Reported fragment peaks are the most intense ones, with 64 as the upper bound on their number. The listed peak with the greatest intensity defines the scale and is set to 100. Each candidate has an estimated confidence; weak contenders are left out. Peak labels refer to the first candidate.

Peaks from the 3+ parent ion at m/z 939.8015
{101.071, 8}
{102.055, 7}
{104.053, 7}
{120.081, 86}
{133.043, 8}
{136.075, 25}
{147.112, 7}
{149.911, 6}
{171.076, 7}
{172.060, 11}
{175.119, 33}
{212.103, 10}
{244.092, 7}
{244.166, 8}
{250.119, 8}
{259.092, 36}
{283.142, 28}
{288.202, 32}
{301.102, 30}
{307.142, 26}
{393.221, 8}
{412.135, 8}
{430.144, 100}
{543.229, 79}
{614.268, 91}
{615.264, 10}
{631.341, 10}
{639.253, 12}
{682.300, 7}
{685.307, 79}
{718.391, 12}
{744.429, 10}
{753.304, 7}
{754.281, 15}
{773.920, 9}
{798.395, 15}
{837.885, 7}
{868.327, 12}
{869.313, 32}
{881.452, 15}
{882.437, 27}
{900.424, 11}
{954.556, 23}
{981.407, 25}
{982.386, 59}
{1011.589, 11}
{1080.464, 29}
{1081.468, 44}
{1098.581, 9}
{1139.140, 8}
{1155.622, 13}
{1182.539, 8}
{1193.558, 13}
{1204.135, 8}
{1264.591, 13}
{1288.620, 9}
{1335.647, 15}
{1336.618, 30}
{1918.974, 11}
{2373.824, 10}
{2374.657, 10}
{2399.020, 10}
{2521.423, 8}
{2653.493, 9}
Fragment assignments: 102.055 [a1]; 120.081 [imm(F)]; 133.043 [imm(C(cam))]; 175.119 [y1]; 212.103 [int. PGG]; 244.092 [int. GEG]; 283.142 [int. APGG]; 288.202 [y2]; 631.341 [y5]; 744.429 [y6]; 882.437 [y17^2]; 900.424 [b10]; 954.556 [y8]; 1011.589 [y9]; 1155.622 [y11]; 1182.539 [b14]; 1335.647 [y28-H2O^2]
Match: ELGC[+57.0215]GGALAAPGGAFFGEGSGPIILDDLR (confidence 90%)
Theoretical neutral mass: 2816.3803 Da | Precursor error: +0.8 ppm | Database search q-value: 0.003 | Source protein: Soluble scavenger receptor cysteine-rich domain-containing protein SSC5D (SSC5D, A1L4H1) | Protein positions: 344-372 | Species: Homo sapiens | Residues the ladder does not order: E1-A10, P11-G12, G13-A14, F15-E18, G19-S20, P22-I23, L25-D27

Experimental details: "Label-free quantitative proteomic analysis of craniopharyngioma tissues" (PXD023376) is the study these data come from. Taxonomy: Homo sapiens. The sample: material: tumor tissue; clinical group: adamantinomatous craniopharyngioma. Peptides were generated by digestion with trypsin. Spectra from Q Exactive Plus, fragmentation method HCD.